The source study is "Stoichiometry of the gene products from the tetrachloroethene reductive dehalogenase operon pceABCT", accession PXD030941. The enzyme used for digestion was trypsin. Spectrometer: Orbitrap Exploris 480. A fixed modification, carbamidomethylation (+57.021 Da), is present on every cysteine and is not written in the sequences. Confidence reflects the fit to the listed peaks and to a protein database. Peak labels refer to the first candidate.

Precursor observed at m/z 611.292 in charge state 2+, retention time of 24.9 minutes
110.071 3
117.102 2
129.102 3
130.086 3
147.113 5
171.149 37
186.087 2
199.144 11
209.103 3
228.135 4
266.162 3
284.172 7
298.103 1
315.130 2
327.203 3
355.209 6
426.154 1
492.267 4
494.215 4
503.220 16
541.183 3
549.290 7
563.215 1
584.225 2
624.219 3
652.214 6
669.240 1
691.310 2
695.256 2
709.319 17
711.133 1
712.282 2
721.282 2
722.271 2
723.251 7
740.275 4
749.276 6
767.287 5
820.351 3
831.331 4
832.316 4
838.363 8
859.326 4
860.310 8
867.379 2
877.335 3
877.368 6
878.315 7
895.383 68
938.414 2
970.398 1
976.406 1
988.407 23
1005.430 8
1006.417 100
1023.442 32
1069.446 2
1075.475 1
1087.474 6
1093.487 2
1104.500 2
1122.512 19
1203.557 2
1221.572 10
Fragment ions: 147.11 y(1), 284.17 y(2), 355.21 y(3), 492.27 y(4), 549.29 y(5), 709.32 y(6), 838.36 y(7), 895.38 y(8), 1023.44 y(9), 1122.51 y(10), 199.14 b(2), 327.20 b(3), 867.38 b(8), 938.41 b(9), 1075.48 b(10), 129.10 y(1)-H2O, 130.09 y(1)-NH3, 266.16 y(2)-H2O, 820.35 y(7)-H2O, 877.37 y(8)-H2O, 1005.43 y(9)-H2O, 1006.42 y(9)-NH3, 503.22 y(9)-H2O^2+, 1104.50 y(10)-H2O, 171.15 a(2), 1221.57 p, 186.09 internal-QG, 209.10 internal-HA, 228.14 internal-VQ, 315.13 internal-QGE, 426.15 internal-CGHA, 110.07 imm(H)
Hits:
1) VVQGECGHAHK - very high
Mods: only the fixed ones
Calculated monoisotopic mass: 1220.5720 Da
Precursor neutral mass: 1220.569 Da